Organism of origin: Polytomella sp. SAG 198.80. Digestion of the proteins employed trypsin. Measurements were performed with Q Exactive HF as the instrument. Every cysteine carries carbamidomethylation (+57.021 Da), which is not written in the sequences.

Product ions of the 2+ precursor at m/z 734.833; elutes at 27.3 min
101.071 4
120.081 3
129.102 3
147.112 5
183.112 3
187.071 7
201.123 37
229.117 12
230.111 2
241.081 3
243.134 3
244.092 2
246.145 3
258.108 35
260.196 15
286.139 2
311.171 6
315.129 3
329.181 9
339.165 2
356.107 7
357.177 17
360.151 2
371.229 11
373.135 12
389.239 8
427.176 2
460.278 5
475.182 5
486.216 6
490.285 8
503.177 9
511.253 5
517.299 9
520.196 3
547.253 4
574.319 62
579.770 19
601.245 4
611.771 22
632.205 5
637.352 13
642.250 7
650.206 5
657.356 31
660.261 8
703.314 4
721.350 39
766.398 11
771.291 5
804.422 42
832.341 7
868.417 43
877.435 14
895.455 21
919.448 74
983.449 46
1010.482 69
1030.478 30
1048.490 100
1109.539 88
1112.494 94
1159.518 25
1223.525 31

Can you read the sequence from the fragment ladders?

The precursor sits at m/z 734.833 with charge 2+, so the neutral mass is 1467.651 Da.

Beginning at water plus a proton (19.018), read the y ions from the C-terminus:
y1 147.112: +128.094 = K
y2 260.196: +113.084 = L/I
y3 389.239: +129.043 = E
y4 460.278: +71.039 = A
y5 517.299: +57.021 = G
y6 574.319: +57.020 = G
y7 721.350: +147.031 = M(+15.99)
y8 868.417: +147.067 = F
y9 983.449: +115.032 = D
y10 1112.494: +129.045 = E
Remaining mass between the last y ion and MH+: 356.16 = unidentified residues

b ladder, starting at 1.007 for a proton, read from the N-terminus:
b2 229.117: +228.110 = a gap that could be D + L/I, or E + V, or M + P
b3 357.177: +128.060 = Q
b4 486.216: +129.039 = E
b5 601.245: +115.029 = D

The steps fix (228.110 Da)QEDFM[Oxidation]GGAELK, where a mass stands for residues that they leave open. L = Leu or Ile.

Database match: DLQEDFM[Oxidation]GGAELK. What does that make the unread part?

DL accounts for the 228.110 gap (calc. 228.111).
Peptide mass: 1467.655 Da (calculated).

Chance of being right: 99%
Ions assigned: 101.07 immonium Q, 120.08 immonium F, 129.10 y1-18, 147.11 y1, 201.12 a2, 229.12 b2, 230.11 int QE-28, 243.13 int EL, 258.11 int QE, 260.20 y2, 315.13 int GGAE, 329.18 a3, 339.17 b3-18, 357.18 b3, 371.23 y3-18, 373.14 int QED, 389.24 y3, 460.28 y4, 486.22 b4, 517.30 y5, 574.32 y6, 601.25 b5, 611.77 y11-18^2, 657.36 y7-64, 721.35 y7, 804.42 y8-64, 868.42 y8, 919.45 y9-64, 983.45 y9, 1048.49 y10-64, 1112.49 y10, 1223.53 y11-17